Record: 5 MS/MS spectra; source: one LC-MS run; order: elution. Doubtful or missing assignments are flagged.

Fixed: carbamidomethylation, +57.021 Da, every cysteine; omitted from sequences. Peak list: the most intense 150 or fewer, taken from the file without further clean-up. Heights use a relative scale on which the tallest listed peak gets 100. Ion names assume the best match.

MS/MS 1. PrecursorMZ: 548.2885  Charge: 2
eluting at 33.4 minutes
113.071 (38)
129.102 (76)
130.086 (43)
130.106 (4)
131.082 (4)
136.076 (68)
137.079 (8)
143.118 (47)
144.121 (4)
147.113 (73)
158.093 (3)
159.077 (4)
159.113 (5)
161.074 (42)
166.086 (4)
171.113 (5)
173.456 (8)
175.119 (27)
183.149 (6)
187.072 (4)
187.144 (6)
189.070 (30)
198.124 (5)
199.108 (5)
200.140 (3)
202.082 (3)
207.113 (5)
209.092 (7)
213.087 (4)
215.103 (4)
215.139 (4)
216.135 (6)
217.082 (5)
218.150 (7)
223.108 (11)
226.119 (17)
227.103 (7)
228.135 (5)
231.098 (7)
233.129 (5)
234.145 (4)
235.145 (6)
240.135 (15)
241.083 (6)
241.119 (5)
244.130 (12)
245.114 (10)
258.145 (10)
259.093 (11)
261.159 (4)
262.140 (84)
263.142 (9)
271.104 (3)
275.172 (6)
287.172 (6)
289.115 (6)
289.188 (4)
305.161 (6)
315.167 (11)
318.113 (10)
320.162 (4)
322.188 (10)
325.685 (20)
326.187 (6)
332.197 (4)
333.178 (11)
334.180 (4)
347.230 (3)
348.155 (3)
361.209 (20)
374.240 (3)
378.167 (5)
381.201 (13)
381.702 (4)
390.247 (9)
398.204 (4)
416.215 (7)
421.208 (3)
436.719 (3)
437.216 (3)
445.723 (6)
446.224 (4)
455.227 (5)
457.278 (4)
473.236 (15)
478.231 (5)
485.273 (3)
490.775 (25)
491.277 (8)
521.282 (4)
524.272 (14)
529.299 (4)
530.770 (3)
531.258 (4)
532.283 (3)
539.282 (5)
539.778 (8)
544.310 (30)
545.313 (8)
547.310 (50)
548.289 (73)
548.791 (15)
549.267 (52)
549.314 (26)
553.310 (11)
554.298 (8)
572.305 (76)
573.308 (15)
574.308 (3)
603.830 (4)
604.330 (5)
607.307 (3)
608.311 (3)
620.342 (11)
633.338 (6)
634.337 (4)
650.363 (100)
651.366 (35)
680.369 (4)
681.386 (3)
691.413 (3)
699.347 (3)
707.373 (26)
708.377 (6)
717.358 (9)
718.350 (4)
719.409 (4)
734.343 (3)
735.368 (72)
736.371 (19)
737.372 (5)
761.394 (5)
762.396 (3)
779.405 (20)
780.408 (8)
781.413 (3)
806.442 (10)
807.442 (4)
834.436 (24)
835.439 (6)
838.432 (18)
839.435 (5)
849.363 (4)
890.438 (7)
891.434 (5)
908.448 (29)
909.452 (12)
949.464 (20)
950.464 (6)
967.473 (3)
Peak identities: -
Interpretation: no confident match

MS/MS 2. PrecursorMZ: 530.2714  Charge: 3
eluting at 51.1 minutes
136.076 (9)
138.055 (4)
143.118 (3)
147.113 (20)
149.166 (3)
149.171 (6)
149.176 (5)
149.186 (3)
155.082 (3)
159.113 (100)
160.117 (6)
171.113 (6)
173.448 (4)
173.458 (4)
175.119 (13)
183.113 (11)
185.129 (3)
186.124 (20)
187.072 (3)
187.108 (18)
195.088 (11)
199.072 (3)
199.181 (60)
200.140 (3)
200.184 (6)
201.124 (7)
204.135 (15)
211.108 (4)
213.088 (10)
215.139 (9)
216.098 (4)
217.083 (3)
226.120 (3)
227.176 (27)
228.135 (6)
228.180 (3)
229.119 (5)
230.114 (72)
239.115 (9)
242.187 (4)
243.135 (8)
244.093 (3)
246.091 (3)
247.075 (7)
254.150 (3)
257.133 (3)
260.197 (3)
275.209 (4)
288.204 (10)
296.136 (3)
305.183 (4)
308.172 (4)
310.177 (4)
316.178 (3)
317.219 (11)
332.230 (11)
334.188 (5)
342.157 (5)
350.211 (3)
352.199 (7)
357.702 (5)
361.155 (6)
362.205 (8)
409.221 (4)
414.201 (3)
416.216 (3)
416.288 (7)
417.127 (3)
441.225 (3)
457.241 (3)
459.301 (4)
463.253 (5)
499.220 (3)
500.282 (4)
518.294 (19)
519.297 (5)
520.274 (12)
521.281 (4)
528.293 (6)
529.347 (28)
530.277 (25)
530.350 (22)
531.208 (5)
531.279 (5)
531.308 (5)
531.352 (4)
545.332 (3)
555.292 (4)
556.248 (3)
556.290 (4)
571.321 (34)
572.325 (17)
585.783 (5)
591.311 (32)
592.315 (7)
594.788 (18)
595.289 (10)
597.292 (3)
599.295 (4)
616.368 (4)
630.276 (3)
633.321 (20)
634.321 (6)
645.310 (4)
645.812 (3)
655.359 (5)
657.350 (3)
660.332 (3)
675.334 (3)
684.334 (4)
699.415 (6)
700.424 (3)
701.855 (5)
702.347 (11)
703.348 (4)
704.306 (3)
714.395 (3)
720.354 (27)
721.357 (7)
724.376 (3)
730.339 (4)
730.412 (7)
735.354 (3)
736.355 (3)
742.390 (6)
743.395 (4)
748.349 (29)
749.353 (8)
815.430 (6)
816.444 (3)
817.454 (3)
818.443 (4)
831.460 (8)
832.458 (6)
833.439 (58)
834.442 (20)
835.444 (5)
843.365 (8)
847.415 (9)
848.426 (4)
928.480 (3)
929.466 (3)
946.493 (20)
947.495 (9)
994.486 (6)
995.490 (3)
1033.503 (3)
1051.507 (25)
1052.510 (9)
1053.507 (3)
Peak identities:
147.11: y1 +K
275.21: y2 +K
332.23: y3 +G
518.29: y5 +GE
633.32: y6 +D
748.35: y7 +N(+0.98)
847.42: y8 +V
994.49: y9 +F
1051.51: y10 +G
594.79: y11^2 +H
645.31: y12^2 +T
701.86: y13^2 +L
187.11: b2 +SV
742.39: b7
500.28: y5-18
730.34: y7-18
1033.50: y10-18
585.78: y11-18^2
724.38: b7-18
159.11: a2
714.40: a7
244.09: internal GEG
296.14: internal THG
334.19: internal LTH-18
342.16: internal HGF
352.20: internal LTH
409.22: internal LTHG
417.13: internal N(+0.98)DGE
441.23: internal HGFV
160.12: a2 isotope
519.30: y5 isotope
595.29: y11^2 isotope
634.32: y6 isotope
645.81: y12^2 isotope
743.40: b7 isotope
749.35: y7 isotope
848.43: y8 isotope
995.49: y9 isotope
1052.51: y10 isotope
1053.51: y10 2nd isotope
Interpretation: SVLTHGFVN(+0.98)DGEGKK [99%]
PTMs: deamidation on N9
Organism: Fusobacterium nucleatum
Residues the ladder does not order: S1-V2, G11-E12

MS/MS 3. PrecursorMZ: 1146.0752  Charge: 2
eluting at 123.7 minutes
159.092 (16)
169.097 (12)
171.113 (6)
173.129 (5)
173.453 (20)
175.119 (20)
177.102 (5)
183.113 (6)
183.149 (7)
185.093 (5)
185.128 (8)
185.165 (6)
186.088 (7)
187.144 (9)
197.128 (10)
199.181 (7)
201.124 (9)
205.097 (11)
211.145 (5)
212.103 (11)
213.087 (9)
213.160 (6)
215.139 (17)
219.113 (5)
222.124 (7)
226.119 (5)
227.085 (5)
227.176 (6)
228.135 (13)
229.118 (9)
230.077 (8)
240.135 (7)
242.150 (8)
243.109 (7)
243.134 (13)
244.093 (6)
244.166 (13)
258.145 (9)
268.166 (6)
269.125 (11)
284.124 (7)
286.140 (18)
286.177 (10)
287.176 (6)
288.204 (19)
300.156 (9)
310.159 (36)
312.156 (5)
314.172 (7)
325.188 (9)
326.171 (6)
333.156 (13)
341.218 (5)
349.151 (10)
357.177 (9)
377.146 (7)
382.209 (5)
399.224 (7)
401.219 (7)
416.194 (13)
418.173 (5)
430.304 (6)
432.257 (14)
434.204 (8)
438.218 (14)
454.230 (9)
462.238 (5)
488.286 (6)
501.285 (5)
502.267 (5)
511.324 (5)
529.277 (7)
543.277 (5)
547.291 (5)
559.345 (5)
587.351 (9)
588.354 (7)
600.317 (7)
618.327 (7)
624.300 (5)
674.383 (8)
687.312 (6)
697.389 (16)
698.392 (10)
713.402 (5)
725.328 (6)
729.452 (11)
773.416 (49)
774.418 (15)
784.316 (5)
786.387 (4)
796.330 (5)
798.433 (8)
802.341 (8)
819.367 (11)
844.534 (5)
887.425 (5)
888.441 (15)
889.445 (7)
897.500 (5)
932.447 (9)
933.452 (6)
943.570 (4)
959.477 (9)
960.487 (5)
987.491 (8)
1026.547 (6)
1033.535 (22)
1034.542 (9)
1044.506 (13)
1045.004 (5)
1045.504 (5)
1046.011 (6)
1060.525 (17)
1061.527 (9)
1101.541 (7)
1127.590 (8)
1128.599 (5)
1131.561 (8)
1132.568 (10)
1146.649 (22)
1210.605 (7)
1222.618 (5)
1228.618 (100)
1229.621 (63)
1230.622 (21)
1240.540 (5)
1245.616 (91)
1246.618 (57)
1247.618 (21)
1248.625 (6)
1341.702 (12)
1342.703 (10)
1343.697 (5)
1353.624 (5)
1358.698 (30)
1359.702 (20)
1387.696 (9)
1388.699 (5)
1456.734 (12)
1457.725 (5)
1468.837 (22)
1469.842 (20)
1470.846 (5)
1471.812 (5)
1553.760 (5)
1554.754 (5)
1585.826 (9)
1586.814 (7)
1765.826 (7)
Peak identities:
175.12: y1 +R
432.26: y4 +GTV
674.38: y6 +LE
1033.54: y9 +MVE
1245.62: y11 +PD
1358.70: y12 +I
1585.83: y14 +NI
229.12: b2 +IN(+0.98)
286.14: b3 +G
819.37: b8
932.45: b9 +I
687.31: b7-18
802.34: b8-17
201.12: a2
258.15: a3
230.08: internal N(+0.98)GG
300.16: internal LEG
326.17: internal IPD
341.22: internal NII
349.15: internal GGFS
377.15: internal N(+0.98)GGF
933.45: b9 isotope
1034.54: y9 isotope
1246.62: y11 isotope
1247.62: y11 2nd isotope
1248.63: y11 3rd isotope
1359.70: y12 isotope
Interpretation: IN(+0.98)GGFSQNIIPDMVELEGTVR isolated at M+1 [90%]
PTMs: deamidation on N2
Organism: Fusobacterium nucleatum
Residues the ladder does not order: I1-N2, G4-Q7, P11-D12, M13-E15, L16-E17, G18-V20

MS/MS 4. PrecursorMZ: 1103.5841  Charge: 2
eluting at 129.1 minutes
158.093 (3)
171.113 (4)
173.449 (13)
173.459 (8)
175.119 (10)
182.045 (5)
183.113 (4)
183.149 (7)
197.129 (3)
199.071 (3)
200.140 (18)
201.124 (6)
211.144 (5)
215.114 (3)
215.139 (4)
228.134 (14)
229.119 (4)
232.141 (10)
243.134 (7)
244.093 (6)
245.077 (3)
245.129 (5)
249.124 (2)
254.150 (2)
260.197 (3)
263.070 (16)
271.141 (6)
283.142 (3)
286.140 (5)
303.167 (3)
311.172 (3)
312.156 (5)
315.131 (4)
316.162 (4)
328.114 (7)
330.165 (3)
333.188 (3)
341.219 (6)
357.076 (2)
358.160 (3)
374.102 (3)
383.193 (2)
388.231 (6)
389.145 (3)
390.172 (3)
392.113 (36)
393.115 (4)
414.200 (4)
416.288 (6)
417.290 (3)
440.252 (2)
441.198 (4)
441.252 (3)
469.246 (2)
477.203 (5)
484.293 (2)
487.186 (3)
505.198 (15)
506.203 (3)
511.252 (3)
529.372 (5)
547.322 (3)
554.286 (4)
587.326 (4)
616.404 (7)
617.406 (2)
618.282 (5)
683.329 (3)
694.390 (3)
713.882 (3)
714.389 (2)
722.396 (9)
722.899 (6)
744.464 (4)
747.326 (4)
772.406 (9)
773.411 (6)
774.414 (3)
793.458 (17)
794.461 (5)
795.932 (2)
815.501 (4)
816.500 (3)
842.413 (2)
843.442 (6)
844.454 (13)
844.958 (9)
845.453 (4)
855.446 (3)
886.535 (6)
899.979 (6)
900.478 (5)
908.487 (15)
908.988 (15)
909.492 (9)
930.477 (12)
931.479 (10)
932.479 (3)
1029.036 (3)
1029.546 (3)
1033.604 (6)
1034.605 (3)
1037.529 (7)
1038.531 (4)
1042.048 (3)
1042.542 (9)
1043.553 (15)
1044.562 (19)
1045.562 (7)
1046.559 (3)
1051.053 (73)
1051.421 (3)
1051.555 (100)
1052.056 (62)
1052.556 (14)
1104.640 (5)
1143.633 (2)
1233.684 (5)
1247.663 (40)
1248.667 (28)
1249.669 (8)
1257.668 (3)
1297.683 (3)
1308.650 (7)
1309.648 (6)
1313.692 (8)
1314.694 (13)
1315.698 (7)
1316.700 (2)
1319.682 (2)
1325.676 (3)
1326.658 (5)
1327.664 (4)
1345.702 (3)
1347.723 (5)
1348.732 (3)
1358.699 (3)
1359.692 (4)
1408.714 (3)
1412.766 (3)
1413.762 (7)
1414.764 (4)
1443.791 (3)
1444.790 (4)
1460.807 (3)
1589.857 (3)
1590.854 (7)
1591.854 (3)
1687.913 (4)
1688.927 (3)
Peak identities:
260.20: y2 +IK
416.29: y4 +GV
529.37: y5 +L
616.40: y6 +S
744.46: y7 +Q
815.50: y8 +A
886.54: y9 +A
1033.60: y10 +F
1233.68: y12 +EA
1347.72: y13 +N
1460.81: y14 +L
1589.86: y15 +E
263.07: b2 +DM(+15.99)
1443.79: y14-17
722.40: y14-17^2
199.07: b2-64
374.10: b3-17
487.19: b4-17
1327.66: b12-64
417.29: y4 isotope
617.41: y6 isotope
722.90: y14-17^2 isotope
816.50: y8 isotope
1034.61: y10 isotope
1348.73: y13 isotope
1444.79: y14-17 isotope
Interpretation: DM(+15.99)QLIELNEAFAAQSLGVIK [90%]
PTMs: oxidation on M2
Residues the ladder does not order: D1-M2, Q3-I5, E9-A10, G17-V18, I19-K20

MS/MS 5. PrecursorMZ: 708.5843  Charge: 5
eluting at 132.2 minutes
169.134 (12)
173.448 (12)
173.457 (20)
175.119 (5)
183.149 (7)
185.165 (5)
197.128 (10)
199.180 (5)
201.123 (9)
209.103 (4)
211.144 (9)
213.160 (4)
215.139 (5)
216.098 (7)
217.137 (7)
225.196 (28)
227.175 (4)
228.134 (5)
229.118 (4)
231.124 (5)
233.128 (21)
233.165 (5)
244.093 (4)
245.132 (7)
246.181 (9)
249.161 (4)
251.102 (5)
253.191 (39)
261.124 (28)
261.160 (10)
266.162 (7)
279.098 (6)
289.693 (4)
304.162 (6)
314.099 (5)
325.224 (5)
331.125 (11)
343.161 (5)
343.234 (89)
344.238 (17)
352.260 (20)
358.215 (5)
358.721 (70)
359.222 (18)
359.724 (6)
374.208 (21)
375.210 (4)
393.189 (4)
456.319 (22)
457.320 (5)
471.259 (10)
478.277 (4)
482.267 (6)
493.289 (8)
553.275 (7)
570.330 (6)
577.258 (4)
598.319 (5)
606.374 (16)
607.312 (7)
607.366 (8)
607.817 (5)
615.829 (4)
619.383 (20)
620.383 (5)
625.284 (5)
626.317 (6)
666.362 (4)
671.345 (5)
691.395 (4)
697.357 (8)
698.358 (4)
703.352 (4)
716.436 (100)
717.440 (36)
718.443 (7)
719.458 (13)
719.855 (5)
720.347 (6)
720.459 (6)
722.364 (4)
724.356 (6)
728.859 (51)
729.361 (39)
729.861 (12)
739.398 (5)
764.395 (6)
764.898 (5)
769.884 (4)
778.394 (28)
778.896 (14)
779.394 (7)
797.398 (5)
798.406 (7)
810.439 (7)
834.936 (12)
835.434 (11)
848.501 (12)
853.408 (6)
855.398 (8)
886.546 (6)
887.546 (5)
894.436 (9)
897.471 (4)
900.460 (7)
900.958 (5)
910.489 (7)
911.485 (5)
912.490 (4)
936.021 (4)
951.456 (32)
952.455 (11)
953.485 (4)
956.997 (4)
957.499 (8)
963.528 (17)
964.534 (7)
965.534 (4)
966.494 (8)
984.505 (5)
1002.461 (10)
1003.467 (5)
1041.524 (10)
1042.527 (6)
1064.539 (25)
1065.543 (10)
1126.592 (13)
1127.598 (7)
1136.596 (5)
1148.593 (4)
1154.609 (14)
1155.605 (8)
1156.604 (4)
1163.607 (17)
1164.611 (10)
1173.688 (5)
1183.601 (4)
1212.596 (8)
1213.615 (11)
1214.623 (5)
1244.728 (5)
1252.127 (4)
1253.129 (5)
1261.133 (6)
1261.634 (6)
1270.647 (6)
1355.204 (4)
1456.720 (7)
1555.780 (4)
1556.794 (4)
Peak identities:
246.18: y2 +VK
343.23: y3 +P
456.32: y4 +L
619.38: y5 +Y
716.44: y6 +P
358.72: y6^2
886.55: y8 +GL
1173.69: y11 +SSL
1244.73: y12 +A
691.40: y13^2 +H
897.47: y24^3
266.16: b2 +KH
493.29: b4 +NL
606.37: b5 +L
719.46: b6 +L
848.50: b7 +E
963.53: b8 +D
482.27: b8^2
1126.59: b9 +Y
1213.62: b10 +S
607.31: b10^2
671.35: b11^2 +Q
1456.72: b12 +D
728.86: b12^2
1555.78: b13 +V
778.39: b13^2
834.94: b14^2 +I
900.46: b15^2 +M
1355.20: b24^2
325.22: y3-18
719.86: b12-18^2
720.35: b12-17^2
769.88: b13-17^2
1261.13: b22-18^2
169.13: internal PV-28
183.15: internal LP-28
185.17: internal VI-28
197.13: internal PV
199.18: internal LL-28
201.12: internal SL
209.10: internal HA
211.14: internal LP
213.16: internal VI
216.10: internal SQ
217.14: internal IM-28
227.18: internal LL
228.13: internal NL
233.13: internal PY-28
244.09: internal QD
245.13: internal IM
251.10: internal YS
261.12: internal PY
279.10: internal DY
331.13: internal SQD
343.16: internal QDV
358.22: internal IML
374.21: internal LPY
471.26: internal PYLP
478.28: internal HNLL
570.33: internal PYLPV
344.24: y3 isotope
359.22: y6^2 isotope
359.72: y6^2 2nd isotope
375.21: internal LPY isotope
457.32: y4 isotope
607.82: b10^2 isotope
620.38: y5 isotope
717.44: y6 isotope
718.44: y6 2nd isotope
720.46: b6 isotope
729.36: b12^2 isotope
729.86: b12^2 2nd isotope
778.90: b13^2 isotope
779.39: b13^2 2nd isotope
835.43: b14^2 isotope
887.55: y8 isotope
900.96: b15^2 isotope
964.53: b8 isotope
965.53: b8 2nd isotope
1127.60: b9 isotope
1214.62: b10 isotope
1261.63: b22-18^2 isotope
1556.79: b13 isotope
Interpretation: KHNLLLEDYSQDVIMLMLHASSLGLPYLPVK isolated at M+1 [99%]
PTMs: none
Organism: Fusobacterium nucleatum
Residues the ladder does not order: K1-H2, N3-L4, L16-L18, S21-L23, V30-K31

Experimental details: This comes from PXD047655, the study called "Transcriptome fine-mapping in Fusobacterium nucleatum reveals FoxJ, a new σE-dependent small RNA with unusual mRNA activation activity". Sample species: Fusobacterium nucleatum subsp. nucleatum ATCC 23726. The study maps transcript 5' and 3' ends in Fusobacterium nucleatum and characterises FoxJ, a sigma E-dependent small RNA. Proteomics compared cells overexpressing FoxJ from a plasmid with empty-plasmid controls, by analysis of an excised SDS gel band and by label-free total proteome analysis. The peptides come from proteins digested with trypsin. Fragmentation by HCD; spectra measured on Orbitrap Fusion.